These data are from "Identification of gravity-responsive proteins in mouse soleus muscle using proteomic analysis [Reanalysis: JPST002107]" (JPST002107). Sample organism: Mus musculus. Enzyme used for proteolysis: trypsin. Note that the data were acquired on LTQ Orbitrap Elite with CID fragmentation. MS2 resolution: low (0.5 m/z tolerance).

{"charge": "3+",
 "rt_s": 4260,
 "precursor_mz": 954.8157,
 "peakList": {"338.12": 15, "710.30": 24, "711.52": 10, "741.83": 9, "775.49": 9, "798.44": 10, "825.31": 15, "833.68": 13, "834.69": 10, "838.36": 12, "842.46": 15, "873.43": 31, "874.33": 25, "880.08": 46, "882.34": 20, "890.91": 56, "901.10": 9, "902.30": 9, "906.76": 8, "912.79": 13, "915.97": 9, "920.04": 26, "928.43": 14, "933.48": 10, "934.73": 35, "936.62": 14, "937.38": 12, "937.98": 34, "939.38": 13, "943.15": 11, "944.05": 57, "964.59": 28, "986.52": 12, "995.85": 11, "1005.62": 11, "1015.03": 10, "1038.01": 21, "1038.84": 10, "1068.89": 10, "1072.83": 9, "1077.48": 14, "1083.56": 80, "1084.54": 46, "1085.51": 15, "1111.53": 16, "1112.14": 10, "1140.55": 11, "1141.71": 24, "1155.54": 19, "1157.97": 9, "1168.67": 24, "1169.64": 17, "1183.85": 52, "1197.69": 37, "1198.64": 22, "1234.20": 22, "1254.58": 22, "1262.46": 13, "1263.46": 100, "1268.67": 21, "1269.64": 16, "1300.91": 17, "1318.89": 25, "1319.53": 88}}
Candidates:
* IIENLHDVAYKNALANPLYC(+57.02)PDYR: confident, 99%
Precursor error: +2.9 ppm
Share of listed intensity explained: 44%
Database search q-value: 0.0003
Observed mass: 2861.425 Da
Ion assignments: 338.12 y2, 710.30 y5, 833.68 b15++, 873.43 y6, 890.91 b16++, 934.73 b8, 939.38 b17++, 986.52 y7, 995.85 b18++, 1005.62 b9, 1077.48 b19++, 1083.56 y8, 1084.54 y8 13C, 1140.55 y19++, 1168.67 b10, 1169.64 b10 13C, 1197.69 y9, 1198.64 y9 13C, 1263.46 b22++, 1268.67 y10, 1269.64 y10 13C, 1318.89 y22++